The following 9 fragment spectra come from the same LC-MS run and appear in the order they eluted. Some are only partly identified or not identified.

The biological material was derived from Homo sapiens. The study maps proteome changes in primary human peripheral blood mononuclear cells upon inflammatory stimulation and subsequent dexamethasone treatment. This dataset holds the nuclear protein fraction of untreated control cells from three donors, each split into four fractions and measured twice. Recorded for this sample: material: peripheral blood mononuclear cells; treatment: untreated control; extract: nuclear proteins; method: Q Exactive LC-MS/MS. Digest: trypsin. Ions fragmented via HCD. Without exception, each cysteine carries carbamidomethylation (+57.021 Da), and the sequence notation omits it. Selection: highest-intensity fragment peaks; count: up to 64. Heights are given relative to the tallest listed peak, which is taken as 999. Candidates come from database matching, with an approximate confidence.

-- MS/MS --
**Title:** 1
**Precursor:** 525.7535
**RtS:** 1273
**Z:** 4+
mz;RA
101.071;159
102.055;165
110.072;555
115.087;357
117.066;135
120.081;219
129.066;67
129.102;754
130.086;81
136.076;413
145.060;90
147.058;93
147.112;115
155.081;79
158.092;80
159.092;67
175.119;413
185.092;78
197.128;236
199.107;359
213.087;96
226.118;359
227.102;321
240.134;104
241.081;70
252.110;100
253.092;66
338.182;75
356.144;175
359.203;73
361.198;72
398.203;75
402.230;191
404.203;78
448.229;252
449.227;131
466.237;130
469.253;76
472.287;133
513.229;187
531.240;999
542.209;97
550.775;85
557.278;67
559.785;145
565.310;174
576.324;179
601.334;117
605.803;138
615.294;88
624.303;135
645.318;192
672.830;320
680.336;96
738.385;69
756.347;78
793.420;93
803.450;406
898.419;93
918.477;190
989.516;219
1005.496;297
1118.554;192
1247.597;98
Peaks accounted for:
175.119	y1 +R
361.198	y2 +W
448.229	y3 +S
576.324	y4 +K
803.450	y7 +GGL
402.230	y7(2+)
918.477	y8 +D
989.516	y9 +A
1118.554	y10 +E
559.785	y10(2+)
1247.597	y11 +E
624.303	y11(2+)
672.830	y12(2+) +P
531.240	b5
756.347	b7 +PQ
158.092	y1-NH3
550.775	y10-H2O(2+)
615.294	y11-H2O(2+)
240.134	b2-H2O
398.203	b4-H2O
513.229	b5-H2O
356.144	int. PEE
542.209	int. PEEAD
101.071	immonium Q
102.055	immonium E
159.092	immonium W
Best match: KEASDPQPEEADGGLKSWR
Confidence: 0.99
Runners-up: n/a
Chemical formula: C89H138N26O33; From protein: F-actin-capping protein subunit alpha-1 (CAPZA1, P52907); Species: Homo sapiens

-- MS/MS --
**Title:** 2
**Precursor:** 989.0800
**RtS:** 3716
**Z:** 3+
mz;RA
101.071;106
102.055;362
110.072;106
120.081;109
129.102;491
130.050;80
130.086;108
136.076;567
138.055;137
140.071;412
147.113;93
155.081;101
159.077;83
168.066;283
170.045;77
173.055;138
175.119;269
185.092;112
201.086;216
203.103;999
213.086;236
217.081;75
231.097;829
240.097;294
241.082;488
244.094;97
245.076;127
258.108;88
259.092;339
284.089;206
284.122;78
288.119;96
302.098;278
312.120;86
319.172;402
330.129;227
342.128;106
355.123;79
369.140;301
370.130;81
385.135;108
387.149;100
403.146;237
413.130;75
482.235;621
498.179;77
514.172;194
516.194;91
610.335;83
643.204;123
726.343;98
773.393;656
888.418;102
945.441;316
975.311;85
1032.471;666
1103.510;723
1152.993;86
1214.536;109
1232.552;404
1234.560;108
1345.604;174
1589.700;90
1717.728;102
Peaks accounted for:
175.119	y1 +R
319.172	y3 +SG
482.235	y4 +Y
610.335	y5 +K
773.393	y6 +Y
888.418	y7 +D
945.441	y8 +G
1032.471	y9 +S
1103.510	y10 +A
1232.552	y11 +E
231.097	b2 +TE
288.119	b3 +G
403.146	b4 +D
1214.536	y11-H2O
213.086	b2-H2O
385.135	b4-H2O
514.172	b5-H2O
203.103	a2
159.077	int. AS
173.055	int. GD
201.086	int. EA
217.081	int. DE-CO
240.097	int. EQ-H2O
241.082	int. EE-H2O
244.094	int. EN
245.076	int. DE
258.108	int. EQ
259.092	int. EE
284.089	int. EGD-H2O
302.098	int. EGD
312.120	int. EEA-H2O
330.129	int. EEA
369.140	int. EEQ-H2O
387.149	int. EEQ
516.194	int. EEEQ
101.071	immonium Q
102.055	immonium E
136.076	immonium Y
Best match: TEGDEEAEEEQEENLEASGDYKYSGR picked at isotope +1
Confidence: 0.75
Runners-up: TEGDEEAEEEQEEN(deam)LEASGDYKYSGR, probability 0.10
The extra dalton could be deamidation or an isotope peak.
From protein: X-ray repair cross-complementing protein 6 (XRCC6, P12956); Species: Homo sapiens

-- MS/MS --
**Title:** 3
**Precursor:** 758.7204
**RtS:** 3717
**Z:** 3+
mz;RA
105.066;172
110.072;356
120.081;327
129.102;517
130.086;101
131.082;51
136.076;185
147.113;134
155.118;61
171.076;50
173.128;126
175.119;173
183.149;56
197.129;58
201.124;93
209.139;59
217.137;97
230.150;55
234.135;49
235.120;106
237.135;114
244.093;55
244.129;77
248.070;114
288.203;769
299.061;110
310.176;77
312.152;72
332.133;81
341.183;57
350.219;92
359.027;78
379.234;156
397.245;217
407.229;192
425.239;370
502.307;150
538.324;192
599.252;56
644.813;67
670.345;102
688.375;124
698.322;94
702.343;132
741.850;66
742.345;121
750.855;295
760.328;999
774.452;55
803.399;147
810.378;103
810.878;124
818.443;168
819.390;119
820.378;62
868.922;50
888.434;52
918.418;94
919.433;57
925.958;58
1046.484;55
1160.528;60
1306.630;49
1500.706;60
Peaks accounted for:
147.113	y1 +K
502.307	y4 +RAQ
688.375	y6 +AD
803.399	y7 +D
918.418	y8 +D
1046.484	y9 +Q
1160.528	y10 +N
644.813	y11(2+) +K
1500.706	y13 +PD
750.855	y13(2+)
819.390	y14(2+) +H
868.922	y15(2+) +V
312.152	b3 +(pyro)-QLS
425.239	b4 +I
538.324	b5 +L
774.452	b7 +VH
129.102	y1-H2O
130.086	y1-NH3
741.850	y13-H2O(2+)
742.345	y13-NH3(2+)
810.378	y14-H2O(2+)
810.878	y14-NH3(2+)
407.229	b4-H2O
670.345	b12-NH3(2+)
197.129	a2
397.245	a4
341.183	int. PDK
350.219	int. LVH
110.072	immonium H
Best match: (pyro)-QLSILVHPDKNQDDADRAQK
Confidence: 0.99
Runners-up: n/a
Chemical formula: C96H156N30O34; From protein: DnaJ homolog subfamily C member 8 (DNAJC8, O75937); Species: Homo sapiens

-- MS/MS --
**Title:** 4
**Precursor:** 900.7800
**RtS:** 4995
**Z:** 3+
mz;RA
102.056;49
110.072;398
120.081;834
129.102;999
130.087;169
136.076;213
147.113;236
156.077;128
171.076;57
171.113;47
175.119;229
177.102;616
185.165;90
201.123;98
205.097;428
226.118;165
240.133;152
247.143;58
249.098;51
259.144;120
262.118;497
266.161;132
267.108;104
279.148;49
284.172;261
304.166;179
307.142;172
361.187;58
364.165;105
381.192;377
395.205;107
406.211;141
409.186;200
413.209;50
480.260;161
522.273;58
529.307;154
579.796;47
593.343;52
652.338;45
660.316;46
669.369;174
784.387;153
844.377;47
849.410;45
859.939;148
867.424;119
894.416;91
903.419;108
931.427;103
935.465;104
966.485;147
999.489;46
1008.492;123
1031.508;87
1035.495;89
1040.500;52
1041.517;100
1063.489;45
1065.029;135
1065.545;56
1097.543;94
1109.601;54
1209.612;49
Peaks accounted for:
147.113	y1 +K
284.172	y2 +H
413.209	y3 +E
669.369	y5 +QK
784.387	y6 +D
931.427	y7 +M(ox)
579.796	y9(2+) +KV
1040.500	y17(2+)
205.097	b2 +GF
262.118	b3 +G
409.186	b4 +F
129.102	y1-H2O
130.087	y1-NH3
266.161	y2-H2O
395.205	y3-H2O
652.338	y5-NH3
894.416	y15-NH3(2+)
1031.508	y17-H2O(2+)
177.102	a2
381.192	a4
247.143	int. FV
249.098	int. EH-H2O
267.108	int. EH
304.166	int. GFV
102.056	immonium E
110.072	immonium H
120.081	immonium F
Best match: GFGFVLFKESESVDKVM(ox)DQKEHK
Confidence: 0.98
Runners-up: n/a
Chemical formula: C121H186N30O38S; From protein: Heterogeneous nuclear ribonucleoprotein D0 (HNRNPD, Q14103); Species: Homo sapiens

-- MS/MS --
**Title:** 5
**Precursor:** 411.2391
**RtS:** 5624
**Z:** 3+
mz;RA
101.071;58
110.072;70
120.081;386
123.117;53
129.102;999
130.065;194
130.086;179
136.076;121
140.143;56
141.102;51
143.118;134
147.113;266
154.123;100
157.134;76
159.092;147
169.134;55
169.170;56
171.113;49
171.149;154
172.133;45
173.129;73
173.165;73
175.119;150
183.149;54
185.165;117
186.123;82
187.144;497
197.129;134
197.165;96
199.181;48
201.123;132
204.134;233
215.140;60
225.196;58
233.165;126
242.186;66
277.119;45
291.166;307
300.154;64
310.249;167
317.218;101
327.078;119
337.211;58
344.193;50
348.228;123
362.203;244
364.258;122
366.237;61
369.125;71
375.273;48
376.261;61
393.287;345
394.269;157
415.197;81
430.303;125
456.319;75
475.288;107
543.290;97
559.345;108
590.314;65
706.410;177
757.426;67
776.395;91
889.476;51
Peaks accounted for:
147.113	y1 +K
204.134	y2 +G
291.166	y3 +S
362.203	y4 +A
475.288	y5 +L
590.314	y6 +D
776.395	y7 +W
889.476	y8 +I
215.140	b2 +TI
456.319	b4 +KI
757.426	b6 +WD
129.102	y1-H2O
130.086	y1-NH3
186.123	y2-H2O
344.193	y4-H2O
197.129	b2-H2O
187.144	a2
300.154	int. DLA
415.197	int. IWD
543.290	int. KIWD
159.092	immonium W
Best match: TIKIWDLASGK
Confidence: 0.99
Runners-up: n/a
Chemical formula: C57H94N14O16; From protein: Pleiotropic regulator 1 (PLRG1, O43660); Species: Homo sapiens

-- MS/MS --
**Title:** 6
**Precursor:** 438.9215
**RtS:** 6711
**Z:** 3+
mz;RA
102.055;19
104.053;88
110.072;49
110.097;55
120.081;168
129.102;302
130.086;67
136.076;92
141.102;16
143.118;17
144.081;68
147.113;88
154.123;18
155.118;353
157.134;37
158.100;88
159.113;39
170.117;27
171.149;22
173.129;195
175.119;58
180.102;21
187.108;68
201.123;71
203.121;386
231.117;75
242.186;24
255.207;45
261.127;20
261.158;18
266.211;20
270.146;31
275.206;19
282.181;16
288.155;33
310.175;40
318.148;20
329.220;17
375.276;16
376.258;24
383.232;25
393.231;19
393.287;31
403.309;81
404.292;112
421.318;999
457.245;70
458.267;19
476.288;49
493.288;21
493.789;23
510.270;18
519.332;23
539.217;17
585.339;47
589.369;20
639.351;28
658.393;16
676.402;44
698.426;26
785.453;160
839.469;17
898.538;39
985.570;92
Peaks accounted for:
147.113	y1 +K
310.175	y2 +Y
457.245	y3 +F
585.339	y4 +K
698.426	y5 +L
785.453	y6 +S
393.231	y6(2+)
898.538	y7 +I
985.570	y8 +S
493.288	y8(2+)
231.117	b2 +VM
129.102	y1-H2O
130.086	y1-NH3
203.121	a2
270.146	int. SIS-H2O
288.155	int. SIS
318.148	int. MVS
329.220	int. SLK
476.288	int. SLKF
104.053	immonium M
120.081	immonium F
136.076	immonium Y
493.789	y8(2+) isotope
Best match: VMVSISLKFYK
Confidence: 0.99
Runners-up: n/a
Chemical formula: C63H103N13O15S; From protein: Actin-related protein 2/3 complex subunit 2 (ARPC2, O15144); Species: Homo sapiens

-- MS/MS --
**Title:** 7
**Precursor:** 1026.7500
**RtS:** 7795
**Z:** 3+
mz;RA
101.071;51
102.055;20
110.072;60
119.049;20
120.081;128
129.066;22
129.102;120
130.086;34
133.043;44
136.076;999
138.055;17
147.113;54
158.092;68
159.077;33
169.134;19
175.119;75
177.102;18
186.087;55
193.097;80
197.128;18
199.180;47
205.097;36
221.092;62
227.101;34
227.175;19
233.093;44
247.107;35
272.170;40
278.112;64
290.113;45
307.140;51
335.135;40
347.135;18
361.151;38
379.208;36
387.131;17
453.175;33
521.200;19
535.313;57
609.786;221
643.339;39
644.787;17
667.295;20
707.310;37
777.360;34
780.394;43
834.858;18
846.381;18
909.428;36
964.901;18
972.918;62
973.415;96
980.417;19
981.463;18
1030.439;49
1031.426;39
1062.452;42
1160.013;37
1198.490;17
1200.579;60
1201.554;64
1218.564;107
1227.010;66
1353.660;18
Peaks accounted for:
175.119	y1 +R
379.208	y3 +FG
535.313	y4 +R
1218.564	y11
609.786	y11(2+)
667.295	y12(2+) +D
834.858	y15(2+) +GYN(deam)
973.415	y17(2+) +YN
1198.490	y21(2+)
1227.010	y22(2+) +G
129.066	b2 +GA
158.092	y1-NH3
777.360	y7-NH3
981.463	y9-NH3
1201.554	y11-NH3
964.901	y17-NH3(2+)
101.071	a2
177.102	int. GF-CO
193.097	int. YG-CO
205.097	int. GF
221.092	int. YG
278.112	int. YN
335.135	int. YNG
120.081	immonium F
136.076	immonium Y
Best match: GAYGGGYGGYDDYNGYN(deam)DGYGFGSDRFGR
Confidence: 0.45
Runners-up: GAYGGGYGGYDDYNGYNDGYGFGSDRFGR picked at isotope +1, probability 0.35; GAYGGGYGGYDDYN(deam)GYNDGYGFGSDRFGR, probability 0.10
From protein: Heterogeneous nuclear ribonucleoprotein H (HNRNPH1, P31943); Species: Homo sapiens

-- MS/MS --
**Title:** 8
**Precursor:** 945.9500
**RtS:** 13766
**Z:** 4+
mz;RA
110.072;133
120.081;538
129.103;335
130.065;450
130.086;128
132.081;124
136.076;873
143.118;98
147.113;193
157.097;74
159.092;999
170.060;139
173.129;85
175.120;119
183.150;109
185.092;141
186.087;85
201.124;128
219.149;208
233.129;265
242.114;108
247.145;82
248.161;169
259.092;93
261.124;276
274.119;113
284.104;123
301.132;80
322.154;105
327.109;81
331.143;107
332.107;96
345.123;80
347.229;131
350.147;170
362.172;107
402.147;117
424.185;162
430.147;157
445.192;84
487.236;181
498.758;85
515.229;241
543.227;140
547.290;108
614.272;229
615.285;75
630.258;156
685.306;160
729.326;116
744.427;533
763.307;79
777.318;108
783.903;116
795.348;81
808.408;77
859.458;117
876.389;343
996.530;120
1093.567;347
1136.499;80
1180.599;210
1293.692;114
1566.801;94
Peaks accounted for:
147.113	y1 +K
248.161	y2 +T
347.229	y3 +V
744.427	y7
859.458	y8 +D
996.530	y9 +H
498.758	y9(2+)
1093.567	y10 +P
547.290	y10(2+)
1180.599	y11 +S
1293.692	y12 +L
1566.801	y14 +SW
783.903	y14(2+)
247.145	b2 +VF
362.172	b3 +D
763.307	b7
876.389	b8 +L
1136.499	b10 +PY
129.103	y1-H2O
130.086	y1-NH3
219.149	a2
157.097	int. PS-CO
173.129	int. LS-CO
185.092	int. PS
186.087	int. NA
201.124	int. LS
233.129	int. PY-CO
261.124	int. PY
274.119	int. SW
301.132	int. WN
322.154	int. SPH
331.143	int. CGL
332.107	int. DTD
345.123	int. PSC
350.147	int. PHD
402.147	int. PSCG
424.185	int. PYY
445.192	int. DTDL
515.229	int. PSCGL
795.348	int. PYYWNA
110.072	immonium H
120.081	immonium F
136.076	immonium Y
159.092	immonium W
Best match: VFDPSCGLPYYWNADTDLVSWLSPHDPNSVVTK picked at isotope +1
Confidence: 0.90
Runners-up: n/a
Chemical formula: C173H247N41O53S; From protein: Polyglutamine-binding protein 1 (PQBP1, O60828); Species: Homo sapiens

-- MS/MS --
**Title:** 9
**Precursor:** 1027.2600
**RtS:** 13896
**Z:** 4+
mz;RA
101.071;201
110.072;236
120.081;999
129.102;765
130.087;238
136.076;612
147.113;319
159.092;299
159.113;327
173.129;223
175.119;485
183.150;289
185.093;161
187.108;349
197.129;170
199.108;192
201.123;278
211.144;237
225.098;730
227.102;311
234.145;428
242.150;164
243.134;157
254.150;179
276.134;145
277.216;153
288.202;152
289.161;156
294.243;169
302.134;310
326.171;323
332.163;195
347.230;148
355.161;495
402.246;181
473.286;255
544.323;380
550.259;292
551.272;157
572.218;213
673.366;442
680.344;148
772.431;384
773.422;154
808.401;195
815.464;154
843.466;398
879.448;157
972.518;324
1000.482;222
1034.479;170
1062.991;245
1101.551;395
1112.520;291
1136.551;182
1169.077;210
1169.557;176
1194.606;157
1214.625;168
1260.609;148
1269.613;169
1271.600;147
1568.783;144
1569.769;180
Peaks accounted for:
175.119	y1 +R
289.161	y2 +N
402.246	y3 +I
473.286	y4 +A
544.323	y5 +A
673.366	y6 +E
772.431	y7 +V
843.466	y8 +A
972.518	y9 +E
1101.551	y10 +E
551.272	y10(2+)
1214.625	y11 +I
1568.783	y14 +PEQ
225.098	b2 +SH
550.259	b5 +PLD
1034.479	b18(2+)
1062.991	b19(2+) +G
1112.520	b20(2+) +V
1169.077	b21(2+) +I
1260.609	b23-NH3(2+)
173.129	int. TV-CO
183.150	int. PL-CO
199.108	int. TP
201.123	int. TV
211.144	int. PL
227.102	int. PE
242.150	int. QI
243.134	int. IE
326.171	int. PLD
355.161	int. PEQ
101.071	immonium Q
110.072	immonium H
120.081	immonium F
Best match: SHPLDPIDTVDFERECGVGVIVTPEQIEEAVEAAINR picked at isotope +1
Confidence: 0.85
Runners-up: n/a
Chemical formula: C177H282N48O62S; From protein: Glutamine--tRNA ligase (QARS1, P47897); Species: Homo sapiens